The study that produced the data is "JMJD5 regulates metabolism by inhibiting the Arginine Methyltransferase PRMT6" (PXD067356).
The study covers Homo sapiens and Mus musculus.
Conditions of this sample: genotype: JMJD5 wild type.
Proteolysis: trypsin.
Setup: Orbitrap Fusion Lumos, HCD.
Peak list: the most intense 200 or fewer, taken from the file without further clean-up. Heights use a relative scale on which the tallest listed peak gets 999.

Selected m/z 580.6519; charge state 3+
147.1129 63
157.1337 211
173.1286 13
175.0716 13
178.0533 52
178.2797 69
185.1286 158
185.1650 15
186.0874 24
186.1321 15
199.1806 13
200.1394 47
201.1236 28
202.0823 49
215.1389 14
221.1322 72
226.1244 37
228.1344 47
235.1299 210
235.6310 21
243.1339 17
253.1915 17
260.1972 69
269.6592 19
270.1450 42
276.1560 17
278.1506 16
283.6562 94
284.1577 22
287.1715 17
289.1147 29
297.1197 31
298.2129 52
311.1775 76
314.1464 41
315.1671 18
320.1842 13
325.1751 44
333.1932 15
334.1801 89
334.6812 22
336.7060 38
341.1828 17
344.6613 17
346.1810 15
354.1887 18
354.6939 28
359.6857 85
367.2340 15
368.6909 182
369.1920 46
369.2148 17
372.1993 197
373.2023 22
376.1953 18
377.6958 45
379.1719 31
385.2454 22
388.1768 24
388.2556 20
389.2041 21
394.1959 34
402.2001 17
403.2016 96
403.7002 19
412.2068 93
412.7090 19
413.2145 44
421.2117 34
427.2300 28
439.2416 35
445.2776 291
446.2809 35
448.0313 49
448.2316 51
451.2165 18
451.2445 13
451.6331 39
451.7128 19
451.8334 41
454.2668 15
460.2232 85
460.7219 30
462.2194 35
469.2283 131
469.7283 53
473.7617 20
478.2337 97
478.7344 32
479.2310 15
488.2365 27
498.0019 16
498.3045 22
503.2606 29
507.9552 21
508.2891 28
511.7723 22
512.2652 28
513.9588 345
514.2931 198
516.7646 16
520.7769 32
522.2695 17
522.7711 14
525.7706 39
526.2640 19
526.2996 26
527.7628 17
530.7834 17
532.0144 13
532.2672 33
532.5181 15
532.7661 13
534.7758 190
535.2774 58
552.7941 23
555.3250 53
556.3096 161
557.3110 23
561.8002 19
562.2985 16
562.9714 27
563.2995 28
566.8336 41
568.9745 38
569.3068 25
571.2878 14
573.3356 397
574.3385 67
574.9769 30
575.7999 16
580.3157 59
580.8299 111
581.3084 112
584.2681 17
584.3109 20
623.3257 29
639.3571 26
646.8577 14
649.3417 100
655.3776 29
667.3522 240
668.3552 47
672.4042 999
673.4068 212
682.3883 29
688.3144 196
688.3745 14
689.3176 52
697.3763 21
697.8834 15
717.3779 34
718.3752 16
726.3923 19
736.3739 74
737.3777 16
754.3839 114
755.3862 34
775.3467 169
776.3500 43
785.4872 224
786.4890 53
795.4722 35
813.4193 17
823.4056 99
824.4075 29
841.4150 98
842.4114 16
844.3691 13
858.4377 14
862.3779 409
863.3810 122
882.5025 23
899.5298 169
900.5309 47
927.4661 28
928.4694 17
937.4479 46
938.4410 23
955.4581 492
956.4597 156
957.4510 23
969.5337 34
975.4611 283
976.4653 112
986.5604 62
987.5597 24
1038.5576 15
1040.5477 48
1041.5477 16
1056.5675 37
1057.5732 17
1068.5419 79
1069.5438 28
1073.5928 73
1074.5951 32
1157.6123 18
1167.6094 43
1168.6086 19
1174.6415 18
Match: ARGSPPTSSNIVQGQIK [99%]
Chemical formula: C73H126N24O25
Calculated monoisotopic mass: 1738.9326 Da
Mass error: +0.7 ppm
Bond coverage: 13 of 16
From protein: WD repeat-containing protein 7 (WDR7, Q9Y4E6)
Protein positions: 932-948
Precursor neutral mass: 1738.934 Da
Peak assignments: 147.1129 = y1, 175.0716 = SS internal, 186.0874 = QG internal, 200.1394 = NI-28 internal, 202.0823 = SN internal, 226.1244 = b5-18^2+, 228.1344 = NI internal, 235.1299 = b5^2+, 235.6310 = b5^2+ 13C, 260.1972 = y2, 283.6562 = b6^2+, 284.1577 = b6^2+ 13C, 287.1715 = y5^2+, 289.1147 = SSN internal, 314.1464 = QGQ internal, 315.1671 = SNI internal, 325.1751 = b7-18^2+, 334.1801 = b7^2+, 334.6812 = b7^2+ 13C, 336.7060 = y6^2+, 354.1887 = b4-18, 368.6909 = b8-18^2+, 369.1920 = b8-18^2+ 13C, 372.1993 = b4, 373.2023 = b4 13C, 377.6958 = b8^2+, 388.2556 = y3, 402.2001 = SSNI internal, 412.2068 = b9-18^2+, 412.7090 = b9-18^2+ 13C, 413.2145 = VQGQ internal, 421.2117 = b9^2+, 427.2300 = QGQI internal, 445.2776 = y4, 446.2809 = y4 13C, 451.2445 = b5-18, 469.2283 = b10-18^2+, 469.7283 = b10-18^2+ 13C, 478.2337 = b10^2+, 478.7344 = b10^2+ 13C, 525.7706 = b11-18^2+, 526.2640 = b11-17^2+, 534.7758 = b11^2+, 535.2774 = b11^2+ 13C, 556.3096 = y5-17, 557.3110 = y5-17 13C, 573.3356 = y5, 574.3385 = y5 13C, 574.9769 = precursor-17^3+, 575.7999 = b12-17^2+, 584.2681 = PPTSSN internal, 584.3109 = b12^2+, 639.3571 = a7, 649.3417 = b7-18, 655.3776 = y6-17, 667.3522 = b7, 668.3552 = b7 13C, 672.4042 = y6, 673.4068 = y6 13C, 726.3923 = a8, 736.3739 = b8-18, 737.3777 = b8-18 13C, 754.3839 = b8, 755.3862 = b8 13C, 785.4872 = y7, 786.4890 = y7 13C, 813.4193 = a9, 823.4056 = b9-18, 824.4075 = b9-18 13C, 841.4150 = b9, 842.4114 = b9 13C, 882.5025 = y8-17, 899.5298 = y8, 900.5309 = y8 13C, 927.4661 = a10, 928.4694 = a10 13C, 937.4479 = b10-18, 955.4581 = b10, 956.4597 = b10 13C, 969.5337 = y9-17, 986.5604 = y9, 987.5597 = y9 13C, 1040.5477 = a11, 1041.5477 = a11 13C, 1056.5675 = y10-17, 1057.5732 = y10-17 13C, 1068.5419 = b11, 1069.5438 = b11 13C, 1073.5928 = y10, 1074.5951 = y10 13C, 1157.6123 = y11-17, 1167.6094 = b12, 1168.6086 = b12 13C, 1174.6415 = y11
Another precursor seems to contribute: ALLSSPEGEEK (2+), giving 185.1286 = b2, 276.1560 = y2, 298.2129 = b3, 385.2454 = b4, 462.2194 = y4, 688.3144 = y6, 775.3467 = y7, 862.3779 = y8, 975.4611 = y9